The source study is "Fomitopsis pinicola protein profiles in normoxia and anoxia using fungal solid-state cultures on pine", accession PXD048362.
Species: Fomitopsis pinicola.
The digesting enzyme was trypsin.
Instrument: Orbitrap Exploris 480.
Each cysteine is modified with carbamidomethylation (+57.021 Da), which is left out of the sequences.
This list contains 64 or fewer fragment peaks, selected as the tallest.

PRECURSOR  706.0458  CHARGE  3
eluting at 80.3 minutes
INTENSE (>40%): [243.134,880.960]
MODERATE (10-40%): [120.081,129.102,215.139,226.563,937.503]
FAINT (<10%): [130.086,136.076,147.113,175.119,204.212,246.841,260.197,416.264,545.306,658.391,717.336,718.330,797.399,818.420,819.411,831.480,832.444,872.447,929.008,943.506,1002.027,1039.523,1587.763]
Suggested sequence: IEIPANRYDLLCIEGIAR (prob. 99%)
Mods: only the fixed ones; Calculated monoisotopic mass: 2115.1147 Da; Precursor mass error: +0.4 ppm; Matched intensity: 71%; Backbone bonds with an ion: 9 of 17; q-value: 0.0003; Order not fixed by the main ion series: A5-L11, G15-A17
Interpreted peaks: y1 = 175.119, y4 = 416.264, y5 = 545.306, y6 = 658.391, y7 = 818.420, y14^2+ = 832.444, y15^2+ = 880.960, y16^2+ = 937.503, y17^2+ = 1002.027, b2 = 243.134, y15-17^2+ = 872.447, a2 = 215.139, PANRYD internal = 717.336, immonium Y = 136.076